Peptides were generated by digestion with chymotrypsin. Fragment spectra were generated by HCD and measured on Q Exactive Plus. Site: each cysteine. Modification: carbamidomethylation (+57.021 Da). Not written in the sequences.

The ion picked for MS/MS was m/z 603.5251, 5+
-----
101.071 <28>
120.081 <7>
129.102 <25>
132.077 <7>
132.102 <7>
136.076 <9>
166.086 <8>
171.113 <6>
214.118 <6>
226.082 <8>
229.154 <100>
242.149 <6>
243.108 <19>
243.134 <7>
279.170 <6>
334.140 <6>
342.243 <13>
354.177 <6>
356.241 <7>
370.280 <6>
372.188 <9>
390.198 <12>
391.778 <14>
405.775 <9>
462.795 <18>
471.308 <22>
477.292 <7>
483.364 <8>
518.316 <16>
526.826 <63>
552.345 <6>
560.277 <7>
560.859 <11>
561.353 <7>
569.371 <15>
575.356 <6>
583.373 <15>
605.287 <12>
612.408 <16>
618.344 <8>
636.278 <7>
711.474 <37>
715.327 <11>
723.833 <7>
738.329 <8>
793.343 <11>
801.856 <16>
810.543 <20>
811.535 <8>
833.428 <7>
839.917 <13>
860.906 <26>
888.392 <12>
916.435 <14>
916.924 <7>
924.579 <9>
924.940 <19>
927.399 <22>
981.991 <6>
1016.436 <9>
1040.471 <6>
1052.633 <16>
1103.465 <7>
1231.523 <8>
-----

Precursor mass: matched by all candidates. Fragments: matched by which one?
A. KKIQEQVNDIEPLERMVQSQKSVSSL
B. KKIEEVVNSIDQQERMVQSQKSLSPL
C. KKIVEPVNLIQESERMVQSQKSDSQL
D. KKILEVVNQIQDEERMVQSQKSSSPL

KKILEVVNQIQDEERMVQSQKSSSPL (D).

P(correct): 99%
Peak assignments:
Q immonium	101.071
b2^2	129.102
y1	132.102
internal-VN	214.118
y2	229.154
internal-QI	242.149
internal-NQ	243.108
internal-LE	243.134
b6^2	356.241
b3	370.280
internal-KSSS	390.198
b7^2	405.775
b8^2	462.795
b4	483.364
b9-NH3^2	518.316
b9^2	526.826
b10^2	583.373
b5	612.408
y6	618.344
b6	711.474
b7	810.543
y8	833.428
y15^2	860.906
b8	924.579
y16^2	924.940